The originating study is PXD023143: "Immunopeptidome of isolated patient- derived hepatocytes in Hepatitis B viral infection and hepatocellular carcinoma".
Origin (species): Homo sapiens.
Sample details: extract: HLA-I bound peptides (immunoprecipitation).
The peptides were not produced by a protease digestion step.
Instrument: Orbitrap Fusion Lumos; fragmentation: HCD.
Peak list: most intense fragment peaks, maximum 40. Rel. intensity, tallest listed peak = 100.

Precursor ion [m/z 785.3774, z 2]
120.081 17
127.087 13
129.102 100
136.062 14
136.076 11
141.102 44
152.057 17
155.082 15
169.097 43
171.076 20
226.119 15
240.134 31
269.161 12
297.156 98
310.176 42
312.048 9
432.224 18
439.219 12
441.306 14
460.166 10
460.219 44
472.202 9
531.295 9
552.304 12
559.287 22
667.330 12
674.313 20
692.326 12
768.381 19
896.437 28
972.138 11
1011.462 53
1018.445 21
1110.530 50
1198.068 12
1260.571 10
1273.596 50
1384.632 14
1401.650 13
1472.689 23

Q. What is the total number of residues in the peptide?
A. Peptide length = 13 residues.

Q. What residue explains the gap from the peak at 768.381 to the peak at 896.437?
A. A gap of 128.056 fits glutamine (Q), residue mass 128.059.

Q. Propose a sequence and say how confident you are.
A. {"PAQYVDQTDLEKY": "99%"}

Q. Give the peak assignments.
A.
imm. Y	136.076
a2	141.102
b2	169.097
a3	269.161
b3	297.156
y2	310.176
a4	432.224
y3	439.219
internal DQTD	460.166
b4	460.219
a5	531.295
y4	552.304
b5	559.287
y5	667.330
b6	674.313
y11-H2O++	692.326
y6	768.381
y7	896.437
y8	1011.462
b9	1018.445
y9	1110.530
b11	1260.571
y10	1273.596
y11-NH3	1384.632
y11	1401.650
y12	1472.689

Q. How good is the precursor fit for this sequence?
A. The expected m/z is 785.3752, making the error +2.8 ppm.

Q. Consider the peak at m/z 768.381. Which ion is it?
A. m/z 768.381 is labelled y6, which refers to the last 6 residues (TDLEKY), charge 1+.

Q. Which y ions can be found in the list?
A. y2, y3, y4, y5, y6, y7, y8, y9, y10, y11 and y12.